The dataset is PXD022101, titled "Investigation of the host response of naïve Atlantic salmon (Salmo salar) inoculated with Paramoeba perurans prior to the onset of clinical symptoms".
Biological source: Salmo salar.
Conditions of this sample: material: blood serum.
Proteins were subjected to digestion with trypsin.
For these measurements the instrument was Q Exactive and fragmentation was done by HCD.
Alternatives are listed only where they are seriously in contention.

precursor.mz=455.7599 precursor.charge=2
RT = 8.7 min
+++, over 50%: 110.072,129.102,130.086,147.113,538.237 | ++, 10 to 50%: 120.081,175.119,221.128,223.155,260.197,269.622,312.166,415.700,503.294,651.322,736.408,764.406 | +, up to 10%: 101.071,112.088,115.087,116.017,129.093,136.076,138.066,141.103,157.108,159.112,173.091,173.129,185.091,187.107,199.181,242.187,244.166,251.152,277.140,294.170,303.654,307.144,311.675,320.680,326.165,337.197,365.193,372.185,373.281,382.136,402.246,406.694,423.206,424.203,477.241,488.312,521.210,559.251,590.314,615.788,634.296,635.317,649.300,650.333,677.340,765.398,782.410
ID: RHEDILK - 99%
Modifications: none; Elemental formula: C39H67N13O12; Monoisotopic mass: 909.5032 Da; Mass error: +2.2 ppm; Explained intensity: 68%; Residues the ladder does not order: R1-H2
Explained peaks: 110.072 [immonium H]; 112.088 [immonium R-NH3]; 129.102 [y1-H2O]; 130.086 [y1-NH3]; 147.113 [y1]; 242.187 [y2-H2O]; 260.197 [y2]; 269.622 [b4^2+]; 277.140 [b2-NH3]; 294.170 [b2]; 326.165 [b5^2+]; 373.281 [y3]; 382.136 [int HED]; 423.206 [b3]; 488.312 [y4]; 521.210 [b4-NH3]; 538.237 [b4]; 634.296 [b5-NH3]; 651.322 [b5]; 736.408 [a6]; 764.406 [b6]